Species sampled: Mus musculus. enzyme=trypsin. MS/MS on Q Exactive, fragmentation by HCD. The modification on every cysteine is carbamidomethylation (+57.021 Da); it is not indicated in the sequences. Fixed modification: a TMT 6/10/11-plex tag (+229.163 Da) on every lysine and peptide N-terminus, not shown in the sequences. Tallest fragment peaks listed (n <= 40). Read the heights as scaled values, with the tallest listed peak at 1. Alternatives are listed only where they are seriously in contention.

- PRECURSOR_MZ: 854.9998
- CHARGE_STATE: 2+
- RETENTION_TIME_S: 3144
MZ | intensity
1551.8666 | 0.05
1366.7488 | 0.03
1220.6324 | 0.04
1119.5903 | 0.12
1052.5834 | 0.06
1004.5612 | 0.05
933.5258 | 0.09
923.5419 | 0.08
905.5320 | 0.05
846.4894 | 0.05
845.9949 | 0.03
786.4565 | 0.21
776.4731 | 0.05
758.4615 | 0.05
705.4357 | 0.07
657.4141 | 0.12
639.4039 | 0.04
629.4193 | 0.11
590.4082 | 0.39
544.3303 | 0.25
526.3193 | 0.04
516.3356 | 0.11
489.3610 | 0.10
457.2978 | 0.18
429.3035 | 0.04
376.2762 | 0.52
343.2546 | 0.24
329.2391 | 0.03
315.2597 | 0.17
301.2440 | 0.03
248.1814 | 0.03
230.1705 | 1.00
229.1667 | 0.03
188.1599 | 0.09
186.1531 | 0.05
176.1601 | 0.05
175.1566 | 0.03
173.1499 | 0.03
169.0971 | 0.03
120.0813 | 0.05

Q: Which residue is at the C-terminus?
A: Lysine, written K.

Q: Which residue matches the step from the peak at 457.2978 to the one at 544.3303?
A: Gap 87.0325: serine (S), residue mass 87.0320.

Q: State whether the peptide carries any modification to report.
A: No modification to report.

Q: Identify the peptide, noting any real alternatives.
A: LNSIEFADTIK, 0.99

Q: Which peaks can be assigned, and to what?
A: intact tag at 230.1705, y1 at 376.2762, y3 at 590.4082, b3 at 544.3303, b1 at 343.2546, b5 at 786.4565, b2 at 457.2978, a1 at 315.2597, b4 at 657.4141, b8 at 1119.5903, a3 at 516.3356, a4 at 629.4193, y2 at 489.3610, b6 at 933.5258, y6 at 923.5419, y4 at 705.4357, y7 at 1052.5834, y5 at 776.4731, F immonium at 120.0813, b7 at 1004.5612, y6-H2O at 905.5320, y5-H2O at 758.4615, precursor-NH3(2+) at 846.4894, a2 at 429.3035, b3-H2O at 526.3193, b9 at 1220.6324, b4-H2O at 639.4039, precursor-H2O(2+) at 845.9949, y10 at 1366.7488

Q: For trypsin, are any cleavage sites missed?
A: Missed cleavages: none.